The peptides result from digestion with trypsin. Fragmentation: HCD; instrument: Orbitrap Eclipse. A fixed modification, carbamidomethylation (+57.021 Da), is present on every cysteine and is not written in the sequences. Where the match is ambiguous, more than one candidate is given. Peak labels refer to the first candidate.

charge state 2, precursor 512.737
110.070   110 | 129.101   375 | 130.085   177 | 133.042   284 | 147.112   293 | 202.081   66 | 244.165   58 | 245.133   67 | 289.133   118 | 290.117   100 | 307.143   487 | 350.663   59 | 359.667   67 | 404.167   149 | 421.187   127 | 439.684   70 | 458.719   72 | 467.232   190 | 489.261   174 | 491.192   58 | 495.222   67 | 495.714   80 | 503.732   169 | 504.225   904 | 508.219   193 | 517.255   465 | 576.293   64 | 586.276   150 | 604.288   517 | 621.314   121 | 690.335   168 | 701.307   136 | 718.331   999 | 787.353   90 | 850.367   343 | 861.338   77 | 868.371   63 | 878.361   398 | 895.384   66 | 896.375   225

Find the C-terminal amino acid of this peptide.
Lysine (K)

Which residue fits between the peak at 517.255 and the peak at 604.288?
A gap of 87.033 fits serine (S), residue mass 87.032.

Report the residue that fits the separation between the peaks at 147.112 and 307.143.
Gap 160.031: cysteine (C) with carbamidomethylation, residue mass 160.031.

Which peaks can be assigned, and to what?
m/z 147.112: y1 +K
m/z 307.143: y2 +C
m/z 421.187: y3 +N
m/z 508.219: y4 +S
m/z 868.371: y7 +CSI
m/z 404.167: b3 +RCS
m/z 517.255: b4 +I
m/z 604.288: b5 +S
m/z 718.331: b6 +N
m/z 359.667: b6++
m/z 878.361: b7 +C
m/z 439.684: b7++
m/z 129.101: y1-H2O
m/z 130.085: y1-NH3
m/z 289.133: y2-H2O
m/z 290.117: y2-NH3
m/z 491.192: y4-NH3
m/z 586.276: b5-H2O
m/z 701.307: b6-NH3
m/z 350.663: b6-H2O++
m/z 861.338: b7-NH3
m/z 489.261: a4
m/z 576.293: a5
m/z 690.335: a6
m/z 850.367: a7
m/z 503.732: parent-H2O++
m/z 504.225: parent-NH3++
m/z 202.081: internal SN
m/z 133.042: imm(C(cam))

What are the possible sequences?
RCSISNCK - high

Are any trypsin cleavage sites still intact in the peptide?
1 altogether: after R1.

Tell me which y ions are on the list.
y1, y2, y3, y4 and y7.

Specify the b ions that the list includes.
b3, b4, b5, b6 and b7.

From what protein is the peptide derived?
Female cement gland secreted 1 (LSAA_1793, A0A649ZUQ4), residues 307 to 314 (other genes whose proteins hold it: 4).